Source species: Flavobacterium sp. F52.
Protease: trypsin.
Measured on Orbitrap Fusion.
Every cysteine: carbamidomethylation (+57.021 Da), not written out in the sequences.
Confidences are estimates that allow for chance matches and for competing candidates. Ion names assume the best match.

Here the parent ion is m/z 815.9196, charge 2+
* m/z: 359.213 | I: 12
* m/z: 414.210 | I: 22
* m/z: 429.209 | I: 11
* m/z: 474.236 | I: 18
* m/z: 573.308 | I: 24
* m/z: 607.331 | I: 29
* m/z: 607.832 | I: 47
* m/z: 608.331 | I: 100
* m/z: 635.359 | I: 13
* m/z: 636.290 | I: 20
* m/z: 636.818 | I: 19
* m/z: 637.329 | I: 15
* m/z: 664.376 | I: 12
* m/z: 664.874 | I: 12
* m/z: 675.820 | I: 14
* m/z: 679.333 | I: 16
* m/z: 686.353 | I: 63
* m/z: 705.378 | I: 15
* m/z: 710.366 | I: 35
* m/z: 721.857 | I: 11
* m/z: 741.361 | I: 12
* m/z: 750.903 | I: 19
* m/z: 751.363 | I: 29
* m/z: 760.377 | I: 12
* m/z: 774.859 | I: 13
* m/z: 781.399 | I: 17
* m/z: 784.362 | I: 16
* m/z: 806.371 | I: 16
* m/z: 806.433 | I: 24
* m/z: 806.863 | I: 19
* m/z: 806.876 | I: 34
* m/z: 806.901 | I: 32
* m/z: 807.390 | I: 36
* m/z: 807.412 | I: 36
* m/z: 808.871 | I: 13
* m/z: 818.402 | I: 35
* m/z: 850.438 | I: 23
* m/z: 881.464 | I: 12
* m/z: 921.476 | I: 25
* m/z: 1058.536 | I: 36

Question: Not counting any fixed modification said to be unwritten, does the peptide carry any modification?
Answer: No, nothing to report.

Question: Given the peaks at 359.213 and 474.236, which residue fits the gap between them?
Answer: The match is aspartate (D): gap 115.023, residue mass 115.027.

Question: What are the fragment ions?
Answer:
- 637.329: y5
- 751.363: y6 +N
- 850.438: y7 +V
- 921.476: y8 +A
- 1058.536: y9 +H
- 636.818: y11^2+ +DV
- 686.353: y12^2+ +V
- 359.213: b3 +MKV
- 474.236: b4 +D
- 573.308: b5 +V
- 710.366: b6 +H
- 781.399: b7 +A
- 807.412: p-NH3^2+

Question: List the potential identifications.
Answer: MKVDVHAVNFTVDR [99%]

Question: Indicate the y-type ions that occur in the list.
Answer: y5, y6, y7, y8, y9, y11 and y12.